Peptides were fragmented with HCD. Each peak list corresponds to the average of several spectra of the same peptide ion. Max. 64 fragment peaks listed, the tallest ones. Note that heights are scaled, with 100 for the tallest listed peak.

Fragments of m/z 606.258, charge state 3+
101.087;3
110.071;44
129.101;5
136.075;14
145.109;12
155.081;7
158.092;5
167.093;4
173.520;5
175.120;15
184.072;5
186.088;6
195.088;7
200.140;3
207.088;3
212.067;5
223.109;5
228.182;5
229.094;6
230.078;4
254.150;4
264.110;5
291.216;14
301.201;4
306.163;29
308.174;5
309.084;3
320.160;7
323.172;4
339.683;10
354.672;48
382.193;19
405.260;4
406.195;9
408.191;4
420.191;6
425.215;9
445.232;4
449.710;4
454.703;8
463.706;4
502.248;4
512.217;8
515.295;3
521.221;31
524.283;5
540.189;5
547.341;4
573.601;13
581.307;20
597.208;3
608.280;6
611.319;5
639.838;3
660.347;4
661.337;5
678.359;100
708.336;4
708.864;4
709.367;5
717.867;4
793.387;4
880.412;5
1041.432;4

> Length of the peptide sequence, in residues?
The peptide has 14 residues.

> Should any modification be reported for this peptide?
The answer is yes: an iTRAQ 4-plex tag on the N-terminus and phosphorylation on S5.

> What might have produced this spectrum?
(+144.10)-YHGHS(+79.97)MSDPGVSYR
Confidence: 99%
Other possibilities: n/a

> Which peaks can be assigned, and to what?
110.071 imm H; 136.075 imm Y; 145.109 tag ion; 155.081 int PG; 158.092 y1-NH3; 167.093 int HG-CO; 175.120 y1; 195.088 int HG; 254.150 int PGV; 308.174 b1; 320.160 b4++; 339.683 y6++; 354.672 b5-H3PO4++; 408.191 y3-NH3; 420.191 b6-H3PO4++; 425.215 y3; 445.232 b2; 463.706 b7-H3PO4++; 521.221 b8-H3PO4++; 524.283 y4; 573.601 parent-H3PO4+++; 581.307 y5; 660.347 y6-H2O; 661.337 y6-NH3; 678.359 y6; 708.336 b5-H3PO4; 793.387 y7; 880.412 y8; 1041.432 b8-H3PO4

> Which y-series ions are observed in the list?
y1, y3, y4, y5, y6, y7 and y8.

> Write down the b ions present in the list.
b1, b2 and b4.

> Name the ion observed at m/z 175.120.
m/z 175.120 is identified as y1, representing the last residue (R), charge 1+.